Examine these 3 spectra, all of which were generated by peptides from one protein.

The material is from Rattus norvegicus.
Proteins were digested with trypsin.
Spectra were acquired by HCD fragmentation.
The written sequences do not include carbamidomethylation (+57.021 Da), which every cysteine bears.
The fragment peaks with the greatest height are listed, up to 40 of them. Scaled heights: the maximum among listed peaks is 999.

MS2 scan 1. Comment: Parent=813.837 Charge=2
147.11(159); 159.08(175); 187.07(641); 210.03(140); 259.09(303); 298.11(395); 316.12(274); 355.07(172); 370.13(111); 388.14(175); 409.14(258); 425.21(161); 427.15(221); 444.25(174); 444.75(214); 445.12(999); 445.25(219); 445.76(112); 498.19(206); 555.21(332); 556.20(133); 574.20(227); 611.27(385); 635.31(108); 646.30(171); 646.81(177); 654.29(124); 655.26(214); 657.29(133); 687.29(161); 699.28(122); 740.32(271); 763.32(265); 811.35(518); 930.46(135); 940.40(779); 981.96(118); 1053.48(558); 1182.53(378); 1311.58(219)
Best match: GEEEEIEAEGEYDK, secure, 99%
Matched peaks: {"y8": 940.40, "b2": 187.07, "y9": 1053.48, "y7": 811.35, "b3-H2O": 298.11, "y5": 611.27, "y10": 1182.53, "internal EE": 259.09, "b3": 316.12, "y6": 740.32, "b5": 574.20, "b4-H2O": 427.15, "y11": 1311.58, "a2": 159.08, "internal EEE": 388.14, "b6": 687.29, "y3": 425.21, "y1": 147.11, "b5-H2O": 556.20, "internal EEE-H2O": 370.13}

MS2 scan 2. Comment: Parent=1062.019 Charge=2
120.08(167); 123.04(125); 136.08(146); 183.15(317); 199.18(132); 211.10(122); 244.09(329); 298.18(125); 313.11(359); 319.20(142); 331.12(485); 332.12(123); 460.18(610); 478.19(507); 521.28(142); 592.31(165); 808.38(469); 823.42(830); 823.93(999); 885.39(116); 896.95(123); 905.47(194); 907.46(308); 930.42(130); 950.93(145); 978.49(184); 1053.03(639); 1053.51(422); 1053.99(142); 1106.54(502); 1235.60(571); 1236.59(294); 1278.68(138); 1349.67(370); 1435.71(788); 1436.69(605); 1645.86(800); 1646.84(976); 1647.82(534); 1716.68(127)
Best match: QDSFPISLEQAVTDAAMATK, secure, 98%
Matched peaks: {"y16++ 13C": 823.93, "y16++": 823.42, "y16": 1645.86, "y14": 1435.71, "prec-H2O++": 1053.03, "b4-H2O": 460.18, "y12": 1235.60, "b4": 478.19, "y11": 1106.54, "b3": 331.12, "y8": 808.38, "prec-NH3++": 1053.51, "b3-H2O": 313.11, "b2": 244.09, "y9": 907.46, "y10": 978.49, "F immonium": 120.08, "y6": 592.31, "y3": 319.20, "y5": 521.28, "internal PIS": 298.18, "y17++": 896.95}

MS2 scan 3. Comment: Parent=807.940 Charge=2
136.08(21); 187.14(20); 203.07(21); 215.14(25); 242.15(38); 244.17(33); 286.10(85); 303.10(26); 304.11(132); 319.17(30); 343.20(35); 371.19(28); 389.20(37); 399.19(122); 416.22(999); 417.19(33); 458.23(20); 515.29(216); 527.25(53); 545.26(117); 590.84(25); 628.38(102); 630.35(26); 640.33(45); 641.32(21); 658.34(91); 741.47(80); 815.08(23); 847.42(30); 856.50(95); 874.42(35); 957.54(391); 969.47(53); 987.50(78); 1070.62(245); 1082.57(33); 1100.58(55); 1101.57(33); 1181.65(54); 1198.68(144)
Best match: SDTLQITDLLVPGSR, secure, 99%
Matched peaks: {"y4": 416.22, "y9": 957.54, "y10": 1070.62, "y5": 515.29, "y11": 1198.68, "b3": 304.11, "b4-H2O": 399.19, "b5": 545.26, "y6": 628.38, "b6": 658.34, "b3-H2O": 286.10, "b9": 987.50, "b10": 1100.58, "b11-H2O": 1181.65, "b5-H2O": 527.25, "b6-H2O": 640.33, "internal LQ": 242.15, "internal TLQ": 343.20, "b8": 874.42, "b10-H2O": 1082.57, "y3": 319.17, "internal TL": 215.14, "y11-H2O++": 590.84, "b6-NH3": 641.32, "b2": 203.07, "internal DTLQ": 458.23, "internal TL-CO": 187.14}

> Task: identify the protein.
Microtubule-associated protein 2 (Map2, P15146).